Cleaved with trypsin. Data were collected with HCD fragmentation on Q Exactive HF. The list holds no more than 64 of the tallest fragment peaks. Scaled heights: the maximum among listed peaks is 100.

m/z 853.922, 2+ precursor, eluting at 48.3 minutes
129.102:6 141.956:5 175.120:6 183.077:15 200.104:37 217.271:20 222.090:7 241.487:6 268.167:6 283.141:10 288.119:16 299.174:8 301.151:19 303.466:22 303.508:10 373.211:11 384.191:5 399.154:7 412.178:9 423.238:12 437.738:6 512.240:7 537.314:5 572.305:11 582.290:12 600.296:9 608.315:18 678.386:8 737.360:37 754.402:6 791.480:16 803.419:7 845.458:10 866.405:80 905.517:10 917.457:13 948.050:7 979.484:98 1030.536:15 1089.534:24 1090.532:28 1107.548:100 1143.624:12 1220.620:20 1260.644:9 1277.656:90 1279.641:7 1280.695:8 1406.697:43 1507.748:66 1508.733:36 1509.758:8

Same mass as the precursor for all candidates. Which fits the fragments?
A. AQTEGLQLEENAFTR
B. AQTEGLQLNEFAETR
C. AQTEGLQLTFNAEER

A, that is, AQTEGLQLEENAFTR.

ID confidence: 0.99
Annotation:
175.120 y_1
183.077 b_2-NH3
200.104 b_2
283.141 b_3-H2O
288.119 internal-TEG
299.174 internal-GLQ
301.151 b_3
412.178 b_4-H2O
423.238 y_3
572.305 a_6
582.290 b_6-H2O
600.296 b_6
608.315 y_5
737.360 y_6
866.405 y_7
979.484 y_8
1089.534 y_9-H2O
1090.532 y_9-NH3
1107.548 y_9
1220.620 y_10
1260.644 y_11-NH3
1277.656 y_11
1406.697 y_12
1507.748 y_13
Likely co-fragmented peptide: VTGGLHLINPSELTEK, charge 2, m/z 854.47; its peaks: b_8 791.480, y_7 803.419, y_8 917.457, y_10 1143.624, y_11 1280.695